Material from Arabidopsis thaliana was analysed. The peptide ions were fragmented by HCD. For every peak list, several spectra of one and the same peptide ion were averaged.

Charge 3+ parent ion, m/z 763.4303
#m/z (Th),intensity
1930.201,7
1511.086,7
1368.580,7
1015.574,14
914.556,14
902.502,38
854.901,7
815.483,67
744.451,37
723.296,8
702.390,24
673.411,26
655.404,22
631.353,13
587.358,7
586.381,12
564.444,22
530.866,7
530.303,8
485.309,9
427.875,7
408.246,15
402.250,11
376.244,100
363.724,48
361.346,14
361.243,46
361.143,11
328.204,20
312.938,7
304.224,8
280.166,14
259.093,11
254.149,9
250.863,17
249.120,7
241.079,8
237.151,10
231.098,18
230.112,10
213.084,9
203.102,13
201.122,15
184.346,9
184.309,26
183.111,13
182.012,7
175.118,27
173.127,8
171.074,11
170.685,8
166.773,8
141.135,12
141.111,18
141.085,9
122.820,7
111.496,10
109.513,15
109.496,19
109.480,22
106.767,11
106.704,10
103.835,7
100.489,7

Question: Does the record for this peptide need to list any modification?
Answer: Yes, report an iTRAQ 8-plex tag on the N-terminus.

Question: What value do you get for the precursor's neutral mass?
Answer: Multiplying (m/z − 1.00728) by 3 gives a neutral mass of 2287.269 Da.

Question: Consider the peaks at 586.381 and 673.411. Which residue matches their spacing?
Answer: Here the gap is 87.030, a match for serine (S) with its residue mass of 87.032.

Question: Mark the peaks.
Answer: int(LS-CO) 173.127 | y1 175.118 | int(LS-H2O) 183.111 | int(LS) 201.122 | int(TE-CO) 203.102 | int(TE-H2O) 213.084 | int(TQ) 230.112 | int(TE) 231.098 | int(EE-H2O) 241.079 | int(EE) 259.093 | b1 376.244 | y3 402.250 | y7++ 408.246 | y4 530.303 | b3 586.381 | y5 631.353 | b4-H2O 655.404 | b4 673.411 | y6 702.390 | b5 744.451 | b6 815.483 | y8 902.502 | b7 914.556 | b8 1015.574

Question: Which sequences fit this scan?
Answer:
1. (itraq8)-APLSAAVTEEISLATQLNR - 0.99

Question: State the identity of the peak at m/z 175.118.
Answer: At m/z 175.118 the ion is y1, which denotes the last residue (R), charge 1+.

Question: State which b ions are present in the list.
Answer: b1, b3, b4, b5, b6, b7 and b8.

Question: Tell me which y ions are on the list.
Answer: y1, y3, y4, y5, y6, y7 and y8.